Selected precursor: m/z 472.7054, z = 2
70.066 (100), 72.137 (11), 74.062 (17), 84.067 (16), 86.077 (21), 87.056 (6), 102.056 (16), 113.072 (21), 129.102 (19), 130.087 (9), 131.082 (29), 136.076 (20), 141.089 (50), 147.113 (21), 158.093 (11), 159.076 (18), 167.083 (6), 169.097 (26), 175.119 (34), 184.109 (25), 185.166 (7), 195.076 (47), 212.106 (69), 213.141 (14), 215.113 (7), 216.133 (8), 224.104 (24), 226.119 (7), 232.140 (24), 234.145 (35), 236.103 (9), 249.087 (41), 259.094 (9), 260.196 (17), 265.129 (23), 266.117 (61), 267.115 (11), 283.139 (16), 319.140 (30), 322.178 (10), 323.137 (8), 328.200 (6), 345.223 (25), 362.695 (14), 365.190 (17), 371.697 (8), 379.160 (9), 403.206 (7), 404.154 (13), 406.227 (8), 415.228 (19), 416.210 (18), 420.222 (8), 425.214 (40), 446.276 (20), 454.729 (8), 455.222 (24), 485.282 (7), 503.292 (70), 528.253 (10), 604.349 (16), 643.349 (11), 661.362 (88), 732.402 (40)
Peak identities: 102.056 (imm. E), 129.102 (y1-H2O), 130.087 (y1-NH3), 131.082 (a2), 136.076 (imm. Y), 147.113 (y1), 159.076 (b2), 216.133 (y2-H2O), 234.145 (y2), 365.190 (y3), 528.253 (y4)
Sequence: GTEEYMSK - 90%
Explained intensity: 14%; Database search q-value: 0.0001; Organism: Streptococcus pneumoniae
Apparently also in the isolation window: NPAGTGTIGR, 2+, precursor 472.25. Ions: 175.119 (y1), 232.140 (y2), 283.139 (b3), 345.223 (y3), 446.276 (y4), 503.292 (y5), 661.362 (y7), 732.402 (y8)

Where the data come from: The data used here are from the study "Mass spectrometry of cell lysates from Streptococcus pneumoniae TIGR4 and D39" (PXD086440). The study's record names Streptococcus pneumoniae TIGR4 and Streptococcus pneumoniae D39. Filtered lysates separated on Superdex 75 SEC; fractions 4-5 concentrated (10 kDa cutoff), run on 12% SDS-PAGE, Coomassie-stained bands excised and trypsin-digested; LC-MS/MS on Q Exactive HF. Proteolytic enzyme: trypsin. Measurements were performed with Q Exactive HF as the instrument.